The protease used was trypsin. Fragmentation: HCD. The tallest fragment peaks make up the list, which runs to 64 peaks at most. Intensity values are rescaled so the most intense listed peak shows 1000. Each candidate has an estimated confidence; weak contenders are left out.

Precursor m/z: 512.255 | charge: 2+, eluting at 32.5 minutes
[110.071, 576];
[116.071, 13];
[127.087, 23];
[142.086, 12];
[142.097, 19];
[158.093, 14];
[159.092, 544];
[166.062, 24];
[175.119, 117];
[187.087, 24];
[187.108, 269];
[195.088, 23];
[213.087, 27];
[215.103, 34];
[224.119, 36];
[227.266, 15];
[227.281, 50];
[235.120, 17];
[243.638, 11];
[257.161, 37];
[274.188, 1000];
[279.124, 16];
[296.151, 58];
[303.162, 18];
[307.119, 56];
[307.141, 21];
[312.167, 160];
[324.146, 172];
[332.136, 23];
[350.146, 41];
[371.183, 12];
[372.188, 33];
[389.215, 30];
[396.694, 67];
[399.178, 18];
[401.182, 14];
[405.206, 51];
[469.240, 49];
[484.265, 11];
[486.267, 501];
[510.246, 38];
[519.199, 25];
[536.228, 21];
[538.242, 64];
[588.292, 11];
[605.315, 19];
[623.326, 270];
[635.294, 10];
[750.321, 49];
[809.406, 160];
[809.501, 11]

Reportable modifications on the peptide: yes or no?
No modifications to list.

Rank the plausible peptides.
DVWHPDVR
Reliability: 99%

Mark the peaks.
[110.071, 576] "imm H";
[116.071, 13] "unassigned";
[127.087, 23] "unassigned";
[142.086, 12] "unassigned";
[142.097, 19] "unassigned";
[158.093, 14] "y1-NH3";
[159.092, 544] "imm W";
[166.062, 24] "unassigned";
[175.119, 117] "y1";
[187.087, 24] "unassigned";
[187.108, 269] "a2";
[195.088, 23] "unassigned";
[213.087, 27] "int PD";
[215.103, 34] "b2";
[224.119, 36] "unassigned";
[227.266, 15] "unassigned";
[227.281, 50] "unassigned";
[235.120, 17] "int HP";
[243.638, 11] "y4(2+)";
[257.161, 37] "y2-NH3";
[274.188, 1000] "y2";
[279.124, 16] "unassigned";
[296.151, 58] "int WH-CO";
[303.162, 18] "y5-H2O(2+)";
[307.119, 56] "unassigned";
[307.141, 21] "unassigned";
[312.167, 160] "y5(2+)";
[324.146, 172] "int WH";
[332.136, 23] "unassigned";
[350.146, 41] "int HPD";
[371.183, 12] "unassigned";
[372.188, 33] "y3-NH3";
[389.215, 30] "y3";
[396.694, 67] "y6-NH3(2+)";
[399.178, 18] "unassigned";
[401.182, 14] "b3";
[405.206, 51] "y6(2+)";
[469.240, 49] "y4-NH3";
[484.265, 11] "unassigned";
[486.267, 501] "y4";
[510.246, 38] "a4";
[519.199, 25] "unassigned";
[536.228, 21] "int WHPD";
[538.242, 64] "b4";
[588.292, 11] "unassigned";
[605.315, 19] "y5-H2O";
[623.326, 270] "y5";
[635.294, 10] "b5";
[750.321, 49] "b6";
[809.406, 160] "y6";
[809.501, 11] "unassigned"

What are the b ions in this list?
b2, b3, b4, b5 and b6.

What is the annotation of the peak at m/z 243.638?
The signal at m/z 243.638 is annotated y4(2+): the last 4 residues (PDVR), charge 2+.

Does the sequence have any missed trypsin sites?
None were missed.

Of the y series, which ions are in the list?
y1, y2, y3, y4, y5 and y6.